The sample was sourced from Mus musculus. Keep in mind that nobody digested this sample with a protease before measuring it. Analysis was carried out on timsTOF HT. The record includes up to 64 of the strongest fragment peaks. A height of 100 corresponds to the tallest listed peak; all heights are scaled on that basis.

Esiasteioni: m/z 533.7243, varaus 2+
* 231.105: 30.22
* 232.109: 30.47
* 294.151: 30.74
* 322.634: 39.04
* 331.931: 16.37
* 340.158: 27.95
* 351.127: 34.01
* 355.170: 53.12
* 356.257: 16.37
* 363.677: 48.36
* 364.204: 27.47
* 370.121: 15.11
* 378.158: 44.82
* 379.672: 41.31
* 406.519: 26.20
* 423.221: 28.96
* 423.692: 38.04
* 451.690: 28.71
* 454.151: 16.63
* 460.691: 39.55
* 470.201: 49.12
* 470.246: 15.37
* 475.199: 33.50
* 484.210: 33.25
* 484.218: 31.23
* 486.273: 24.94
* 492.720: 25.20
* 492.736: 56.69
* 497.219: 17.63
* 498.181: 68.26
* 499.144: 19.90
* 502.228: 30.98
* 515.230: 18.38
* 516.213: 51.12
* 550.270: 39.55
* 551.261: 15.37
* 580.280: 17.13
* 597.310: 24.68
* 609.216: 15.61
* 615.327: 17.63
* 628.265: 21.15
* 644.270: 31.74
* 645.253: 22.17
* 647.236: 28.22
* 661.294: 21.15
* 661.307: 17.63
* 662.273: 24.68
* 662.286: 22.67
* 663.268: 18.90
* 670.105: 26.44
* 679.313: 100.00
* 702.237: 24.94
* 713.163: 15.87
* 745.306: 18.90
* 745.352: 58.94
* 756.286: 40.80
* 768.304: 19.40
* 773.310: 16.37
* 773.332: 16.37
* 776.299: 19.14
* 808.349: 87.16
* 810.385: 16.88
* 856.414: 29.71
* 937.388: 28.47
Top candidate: EEEEQQM[+15.9949]K - 0.99
Calculated mass: 1065.4285 Da
Intensity explained: 27%
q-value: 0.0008
Observed mass: 1065.434 Da
Stretches of unproven order: M7-K8
Peak labels:
* 231.105: 30.22 <?>
* 232.109: 30.47 <?>
* 294.151: 30.74 <y2>
* 322.634: 39.04 <?>
* 331.931: 16.37 <?>
* 340.158: 27.95 <y5^2+>
* 351.127: 34.01 <?>
* 355.170: 53.12 <?>
* 356.257: 16.37 <?>
* 363.677: 48.36 <?>
* 364.204: 27.47 <?>
* 370.121: 15.11 <b3-H2O>
* 378.158: 44.82 <?>
* 379.672: 41.31 <?>
* 406.519: 26.20 <?>
* 423.221: 28.96 <?>
* 423.692: 38.04 <?>
* 451.690: 28.71 <?>
* 454.151: 16.63 <?>
* 460.691: 39.55 <y7-NH3^2+>
* 470.201: 49.12 <?>
* 470.246: 15.37 <?>
* 475.199: 33.50 <?>
* 484.210: 33.25 <?>
* 484.218: 31.23 <?>
* 486.273: 24.94 <y4-CH4SO>
* 492.720: 25.20 <?>
* 492.736: 56.69 <?>
* 497.219: 17.63 <?>
* 498.181: 68.26 <?>
* 499.144: 19.90 <?>
* 502.228: 30.98 <?>
* 515.230: 18.38 <?>
* 516.213: 51.12 <?>
* 550.270: 39.55 <y4>
* 551.261: 15.37 <?>
* 580.280: 17.13 <?>
* 597.310: 24.68 <?>
* 609.216: 15.61 <?>
* 615.327: 17.63 <?>
* 628.265: 21.15 <?>
* 644.270: 31.74 <?>
* 645.253: 22.17 <b5>
* 647.236: 28.22 <?>
* 661.294: 21.15 <y5-H2O>
* 661.307: 17.63 <?>
* 662.273: 24.68 <?>
* 662.286: 22.67 <y5-NH3>
* 663.268: 18.90 <?>
* 670.105: 26.44 <?>
* 679.313: 100.00 <y5>
* 702.237: 24.94 <?>
* 713.163: 15.87 <?>
* 745.306: 18.90 <a6>
* 745.352: 58.94 <?>
* 756.286: 40.80 <b6-NH3>
* 768.304: 19.40 <?>
* 773.310: 16.37 <b6>
* 773.332: 16.37 <?>
* 776.299: 19.14 <?>
* 808.349: 87.16 <y6>
* 810.385: 16.88 <?>
* 856.414: 29.71 <?>
* 937.388: 28.47 <y7>